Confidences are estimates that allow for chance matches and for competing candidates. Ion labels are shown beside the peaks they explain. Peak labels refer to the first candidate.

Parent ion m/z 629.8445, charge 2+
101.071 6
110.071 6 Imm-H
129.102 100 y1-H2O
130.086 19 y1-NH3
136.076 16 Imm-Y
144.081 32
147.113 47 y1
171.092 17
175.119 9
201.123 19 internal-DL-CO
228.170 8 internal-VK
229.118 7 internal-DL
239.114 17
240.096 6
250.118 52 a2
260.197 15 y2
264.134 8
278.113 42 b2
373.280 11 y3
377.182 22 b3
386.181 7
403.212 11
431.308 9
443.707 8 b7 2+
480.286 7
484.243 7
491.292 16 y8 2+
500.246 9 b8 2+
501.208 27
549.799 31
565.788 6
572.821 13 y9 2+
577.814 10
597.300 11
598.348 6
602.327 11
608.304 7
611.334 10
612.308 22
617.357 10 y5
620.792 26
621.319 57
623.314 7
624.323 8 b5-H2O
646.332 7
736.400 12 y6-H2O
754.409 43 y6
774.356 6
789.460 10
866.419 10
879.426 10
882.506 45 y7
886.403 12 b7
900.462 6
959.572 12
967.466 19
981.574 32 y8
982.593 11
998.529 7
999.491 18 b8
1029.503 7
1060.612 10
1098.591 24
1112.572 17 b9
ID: NYVKHEDLLK
Chance of being right: 99%
Molecular formula: C57H91N15O17
Calculated monoisotopic mass: 1257.6717 Da
Share of listed intensity explained: 55%
Stretches of unproven order: E6-D7
Likely co-fragmented peptide: QYTGYKDMPR [z=2] - 175.119 -> y1, 403.212 -> y3, 646.332 -> y5, 866.419 -> y7, 967.466 -> y8

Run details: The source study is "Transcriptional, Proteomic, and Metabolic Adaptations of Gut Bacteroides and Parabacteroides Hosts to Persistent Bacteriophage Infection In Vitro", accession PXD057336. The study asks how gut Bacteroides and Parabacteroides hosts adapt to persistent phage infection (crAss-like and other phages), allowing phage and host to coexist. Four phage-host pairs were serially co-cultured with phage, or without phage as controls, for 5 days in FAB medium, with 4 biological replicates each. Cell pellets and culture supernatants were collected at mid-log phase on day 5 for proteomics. The sample was digested using trypsin. MS2 spectra: HCD, acquired on Orbitrap Exploris 480.